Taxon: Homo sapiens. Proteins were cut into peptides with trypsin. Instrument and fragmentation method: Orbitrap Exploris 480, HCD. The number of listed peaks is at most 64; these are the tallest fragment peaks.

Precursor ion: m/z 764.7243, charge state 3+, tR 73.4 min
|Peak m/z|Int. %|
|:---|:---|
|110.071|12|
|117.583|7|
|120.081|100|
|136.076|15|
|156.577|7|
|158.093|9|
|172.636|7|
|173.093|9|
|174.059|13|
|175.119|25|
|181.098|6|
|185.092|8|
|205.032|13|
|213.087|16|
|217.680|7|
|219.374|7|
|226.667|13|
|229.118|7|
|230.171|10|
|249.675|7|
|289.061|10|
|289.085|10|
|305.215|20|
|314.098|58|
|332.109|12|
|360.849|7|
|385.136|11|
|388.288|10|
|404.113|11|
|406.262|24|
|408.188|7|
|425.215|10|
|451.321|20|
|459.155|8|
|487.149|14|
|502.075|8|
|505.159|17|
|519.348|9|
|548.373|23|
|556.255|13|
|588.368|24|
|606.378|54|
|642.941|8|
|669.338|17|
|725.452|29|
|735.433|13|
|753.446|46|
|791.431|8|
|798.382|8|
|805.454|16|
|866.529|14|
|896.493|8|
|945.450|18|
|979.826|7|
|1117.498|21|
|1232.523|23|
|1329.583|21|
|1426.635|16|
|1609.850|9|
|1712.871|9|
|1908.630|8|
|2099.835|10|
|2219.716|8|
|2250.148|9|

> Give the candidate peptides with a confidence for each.
[+304.2071]-TISFIPPDGDFELMSYR (99%)

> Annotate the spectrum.
120.081 (imm F), 136.076 (imm Y), 158.093 (y1-NH3), 175.119 (y1), 185.092 (int(PD-CO)), 213.087 (int(PD)), 305.215 (tag ion), 385.136 (int(PDGD)), 406.262 (b1), 408.188 (y3-NH3), 425.215 (y3), 519.348 (b2), 556.255 (y4), 588.368 (b3-H2O), 606.378 (b3), 669.338 (y5), 725.452 (a4), 735.433 (b4-H2O), 753.446 (b4), 798.382 (y6), 866.529 (b5), 945.450 (y7), 1117.498 (y9), 1232.523 (y10), 1329.583 (y11), 1426.635 (y12)

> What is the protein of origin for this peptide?
AP-1 complex subunit mu-2 (AP1M2, Q9Y6Q5), residues 252 to 268.